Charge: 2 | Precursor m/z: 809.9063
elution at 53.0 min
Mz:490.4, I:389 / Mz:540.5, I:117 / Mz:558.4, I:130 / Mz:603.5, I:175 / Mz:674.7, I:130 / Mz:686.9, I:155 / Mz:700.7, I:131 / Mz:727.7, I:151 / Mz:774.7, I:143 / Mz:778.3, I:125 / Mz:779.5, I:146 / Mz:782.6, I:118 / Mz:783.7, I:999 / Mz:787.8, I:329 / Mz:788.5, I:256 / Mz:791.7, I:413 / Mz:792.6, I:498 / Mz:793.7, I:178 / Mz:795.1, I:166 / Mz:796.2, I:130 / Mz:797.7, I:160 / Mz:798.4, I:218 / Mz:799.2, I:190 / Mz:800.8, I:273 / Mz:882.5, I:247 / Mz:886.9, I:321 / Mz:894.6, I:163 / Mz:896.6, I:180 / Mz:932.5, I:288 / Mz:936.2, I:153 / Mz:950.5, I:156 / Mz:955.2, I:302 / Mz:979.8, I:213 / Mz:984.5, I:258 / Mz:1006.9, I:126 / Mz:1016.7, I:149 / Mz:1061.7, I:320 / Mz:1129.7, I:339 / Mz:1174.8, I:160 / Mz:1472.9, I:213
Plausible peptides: {"DIDTLQ[+0.9840]EEAITEIK": "confident"}
PTMs: deamidation on Q6; Bonds covered: 7 of 13; Protein match: Protein YwqH (ywqH, P96720); Protein's organism: Bacillus subtilis; Neutral mass: 1617.798 Da; Order not shown by the fragments: D1-T4, T11-I13
Ions assigned:
Mz:490.4, I:389, assignment:y4 / Mz:540.5, I:117, assignment:b5-H2O / Mz:558.4, I:130, assignment:b5 / Mz:603.5, I:175, assignment:y5 / Mz:674.7, I:130, assignment:y6 / Mz:686.9, I:155, assignment:unknown / Mz:700.7, I:131, assignment:unknown / Mz:727.7, I:151, assignment:unknown / Mz:774.7, I:143, assignment:unknown / Mz:778.3, I:125, assignment:unknown / Mz:779.5, I:146, assignment:unknown / Mz:782.6, I:118, assignment:unknown / Mz:783.7, I:999, assignment:unknown / Mz:787.8, I:329, assignment:unknown / Mz:788.5, I:256, assignment:a7 / Mz:791.7, I:413, assignment:unknown / Mz:792.6, I:498, assignment:unknown / Mz:793.7, I:178, assignment:unknown / Mz:795.1, I:166, assignment:unknown / Mz:796.2, I:130, assignment:unknown / Mz:797.7, I:160, assignment:unknown / Mz:798.4, I:218, assignment:b7-H2O / Mz:799.2, I:190, assignment:unknown / Mz:800.8, I:273, assignment:unknown / Mz:882.5, I:247, assignment:unknown / Mz:886.9, I:321, assignment:unknown / Mz:894.6, I:163, assignment:unknown / Mz:896.6, I:180, assignment:unknown / Mz:932.5, I:288, assignment:y8 / Mz:936.2, I:153, assignment:unknown / Mz:950.5, I:156, assignment:unknown / Mz:955.2, I:302, assignment:unknown / Mz:979.8, I:213, assignment:unknown / Mz:984.5, I:258, assignment:unknown / Mz:1006.9, I:126, assignment:unknown / Mz:1016.7, I:149, assignment:b9 / Mz:1061.7, I:320, assignment:y9 / Mz:1129.7, I:339, assignment:b10 / Mz:1174.8, I:160, assignment:y10 / Mz:1472.9, I:213, assignment:b13

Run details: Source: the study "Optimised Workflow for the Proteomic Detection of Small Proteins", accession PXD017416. This one is from Bacillus subtilis subsp. subtilis str. 168. Sample details: strain: 168 trp+; material: cells (intracellular proteins); extract: Lys-C digest; method: LTQ Orbitrap Elite, CID. Fragmentation used: CID. Fragments were measured at unit resolution, so match them within 0.5 m/z.